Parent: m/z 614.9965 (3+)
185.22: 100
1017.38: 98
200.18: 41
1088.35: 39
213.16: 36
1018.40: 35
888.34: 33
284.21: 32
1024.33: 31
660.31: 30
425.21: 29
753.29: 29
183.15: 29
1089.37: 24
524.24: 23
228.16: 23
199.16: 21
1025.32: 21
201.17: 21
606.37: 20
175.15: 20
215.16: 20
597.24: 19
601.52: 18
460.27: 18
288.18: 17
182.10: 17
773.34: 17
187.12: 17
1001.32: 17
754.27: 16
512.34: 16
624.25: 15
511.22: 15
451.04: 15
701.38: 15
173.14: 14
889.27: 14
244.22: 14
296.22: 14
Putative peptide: QVITSLISTM(ox)NDVHLR - 99%
Modifications: oxidation on M10; Monoisotopic mass: 1841.9669 Da; Precursor mass error: +0.4 ppm; Measured neutral mass: 1841.968 Da; Order taken from the database: Q1-V2, I3-T4, S5-L6, T9-M10, N11-D12
Fragment matches: 175.15 = y1, 288.18 = y2, 425.21 = y3, 213.16 = y3^2, 524.24 = y4, 753.29 = y6, 1001.32 = y8, 1088.35 = y9, 601.52 = y10^2, 701.38 = y12^2, 228.16 = b2, 660.31 = b12^2, 511.22 = b5-H2O, 624.25 = b6-H2O, 200.18 = a2, 754.27 = y6 13C, 1089.37 = y9 13C

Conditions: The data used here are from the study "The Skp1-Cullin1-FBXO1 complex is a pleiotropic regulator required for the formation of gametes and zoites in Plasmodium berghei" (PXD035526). The sample analysed here came from Plasmodium berghei anka. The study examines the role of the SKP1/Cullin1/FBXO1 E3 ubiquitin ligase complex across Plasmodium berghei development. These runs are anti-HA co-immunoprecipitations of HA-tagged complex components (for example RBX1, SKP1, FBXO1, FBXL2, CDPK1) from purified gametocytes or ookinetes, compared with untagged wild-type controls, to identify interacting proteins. The fragment scans are low resolution (about ±0.5 m/z).